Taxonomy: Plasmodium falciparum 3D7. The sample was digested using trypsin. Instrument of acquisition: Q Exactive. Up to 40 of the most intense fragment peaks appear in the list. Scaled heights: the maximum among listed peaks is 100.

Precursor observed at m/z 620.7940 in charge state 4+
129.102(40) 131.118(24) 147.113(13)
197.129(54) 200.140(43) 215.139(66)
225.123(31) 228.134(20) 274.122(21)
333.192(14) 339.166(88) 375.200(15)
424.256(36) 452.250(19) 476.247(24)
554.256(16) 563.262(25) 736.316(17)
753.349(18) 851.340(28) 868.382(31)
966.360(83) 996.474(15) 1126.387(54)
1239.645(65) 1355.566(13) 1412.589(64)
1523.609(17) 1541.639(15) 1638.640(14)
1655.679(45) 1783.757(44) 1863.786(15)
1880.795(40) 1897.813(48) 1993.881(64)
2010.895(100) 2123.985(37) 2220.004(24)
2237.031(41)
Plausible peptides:
1. EINILNKNEGDDEKDNYTNNK (almost certain)
Calculated monoisotopic mass: 2479.1463 Da; Bonds covered: 16 of 20; Protein's organism: Plasmodium falciparum; Neutral mass: 2479.147 Da
What each peak is:
m/z 2010.90: y17
m/z 339.17: b3-18
m/z 215.14: a2
m/z 1412.59: y12
m/z 1993.88: y17-17
m/z 1897.81: y16
m/z 1655.68: y14
m/z 1783.76: y15
m/z 200.14: internal IN-28
m/z 1880.80: y16-17
m/z 129.10: y1-18
m/z 2123.99: y18
m/z 868.38: y7
m/z 225.12: b2-18
m/z 563.26: y9(2+)
m/z 2220.00: b19
m/z 476.25: y4
m/z 228.13: internal IN
m/z 452.25: b4-18
m/z 753.35: y6
m/z 1523.61: y13-18
m/z 736.32: y6-17
m/z 554.26: y9-18(2+)
m/z 1541.64: y13
m/z 375.20: y3
m/z 996.47: y8
m/z 1638.64: y14-17
m/z 1355.57: y11
m/z 147.11: y1